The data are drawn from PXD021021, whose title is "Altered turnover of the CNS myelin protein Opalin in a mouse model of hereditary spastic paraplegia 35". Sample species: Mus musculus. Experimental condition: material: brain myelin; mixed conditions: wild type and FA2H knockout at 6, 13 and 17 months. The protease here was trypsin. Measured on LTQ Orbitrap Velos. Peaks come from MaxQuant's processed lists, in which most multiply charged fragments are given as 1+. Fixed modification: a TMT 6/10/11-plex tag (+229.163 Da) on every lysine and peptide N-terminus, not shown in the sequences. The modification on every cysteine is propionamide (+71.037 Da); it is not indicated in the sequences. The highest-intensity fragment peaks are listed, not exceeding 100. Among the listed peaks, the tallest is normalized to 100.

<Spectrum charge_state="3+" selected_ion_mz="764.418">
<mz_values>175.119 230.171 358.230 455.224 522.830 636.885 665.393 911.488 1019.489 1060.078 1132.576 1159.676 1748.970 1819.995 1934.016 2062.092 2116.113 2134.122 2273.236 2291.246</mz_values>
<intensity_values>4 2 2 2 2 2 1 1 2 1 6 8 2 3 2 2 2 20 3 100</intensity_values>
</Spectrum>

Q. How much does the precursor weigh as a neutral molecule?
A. (m/z − 1.00728) × 3 = 2290.232 Da.

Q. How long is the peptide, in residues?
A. Peptide length = 17 residues.

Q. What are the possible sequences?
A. QLSKEDLGFSGQAPAER [99%]

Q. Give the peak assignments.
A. 175.12 = y1 +R, 1019.49 = y10, 1132.58 = y11 +L, 1934.02 = y16, 358.23 = b1 +Q, 522.83 = b5(2+), 1159.68 = b6 +D, 636.89 = b7(2+) +L, 665.39 = b8(2+) +G, 1748.97 = b12, 1820.00 = b13 +A, 455.22 = y4-NH3, 2291.25 = parent, 230.17 = tag ion

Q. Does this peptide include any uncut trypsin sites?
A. The peptide has 1, after K4.

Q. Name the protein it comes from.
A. Prosaposin receptor GPR37 (Gpr37, Q9QY42), residues 389 to 405.

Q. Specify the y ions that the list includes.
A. y1, y10, y11 and y16.

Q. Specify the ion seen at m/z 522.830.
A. The ion b5(2+) gives the peak at m/z 522.830; it corresponds to the first 5 residues (QLSKE), charge 2+.